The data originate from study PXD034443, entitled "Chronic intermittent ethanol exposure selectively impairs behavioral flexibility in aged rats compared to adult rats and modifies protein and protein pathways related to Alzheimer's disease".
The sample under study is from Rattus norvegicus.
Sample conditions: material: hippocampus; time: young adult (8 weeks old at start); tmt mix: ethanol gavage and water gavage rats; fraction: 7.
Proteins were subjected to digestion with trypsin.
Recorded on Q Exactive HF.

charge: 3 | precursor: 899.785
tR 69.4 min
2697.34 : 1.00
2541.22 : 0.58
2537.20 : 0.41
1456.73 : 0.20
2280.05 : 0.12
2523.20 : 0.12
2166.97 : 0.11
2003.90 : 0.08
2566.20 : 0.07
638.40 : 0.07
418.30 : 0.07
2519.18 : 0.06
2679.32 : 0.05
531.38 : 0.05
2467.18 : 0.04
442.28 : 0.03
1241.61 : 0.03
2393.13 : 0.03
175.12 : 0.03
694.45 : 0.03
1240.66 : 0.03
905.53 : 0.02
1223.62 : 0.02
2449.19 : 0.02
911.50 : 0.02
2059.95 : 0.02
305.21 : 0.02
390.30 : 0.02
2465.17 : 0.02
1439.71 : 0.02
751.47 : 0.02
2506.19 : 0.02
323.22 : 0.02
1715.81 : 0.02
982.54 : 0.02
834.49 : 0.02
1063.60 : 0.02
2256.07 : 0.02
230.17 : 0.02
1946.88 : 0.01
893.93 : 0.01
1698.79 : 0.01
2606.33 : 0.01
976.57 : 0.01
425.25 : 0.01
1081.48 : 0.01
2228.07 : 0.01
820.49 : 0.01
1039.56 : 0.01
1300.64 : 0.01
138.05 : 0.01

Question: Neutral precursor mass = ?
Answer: Subtract 1.00728 from the m/z and multiply the result by 3: 2696.333 Da.

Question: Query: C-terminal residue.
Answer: R, arginine.

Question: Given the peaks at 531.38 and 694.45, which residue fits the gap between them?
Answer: The interval measures 163.07 and matches tyrosine (Y), residue mass 163.06.

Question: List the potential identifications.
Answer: [TMTpro]-LLYGC[Carbamidomethyl]AGSDSEC[Carbamidomethyl]SAAGRPVPLGR (99%)

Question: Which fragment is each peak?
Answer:
2697.34 parent
1456.73 y_14
2280.05 y_22
2166.97 y_21
2003.90 y_20
638.40 y_6
418.30 b_1
531.38 b_2
442.28 y_4
1241.61 b_9
175.12 y_1
694.45 b_3
1240.66 y_12
905.53 y_9-NH3
2449.19 b_21-NH3
911.50 b_5
2059.95 b_17
305.21 cleaved tag
390.30 a_1
751.47 b_4
2506.19 b_22-NH3
1715.81 y_17
982.54 b_6
834.49 y_8-NH3
1063.60 y_11-NH3
2256.07 b_19
1946.88 y_19
893.93 y_18++
1698.79 y_17-NH3
976.57 y_10-NH3
425.25 y_4-NH3
2228.07 a_19
1039.56 b_7

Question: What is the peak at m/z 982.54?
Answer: The ion observed at m/z 982.54 is b_6. It represents the first 6 residues (LLYGCA), charge 1+.

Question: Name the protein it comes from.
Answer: Dishevelled-binding antagonist of beta-catenin 3 (Dact3, M0R4J7), residues 543 to 565.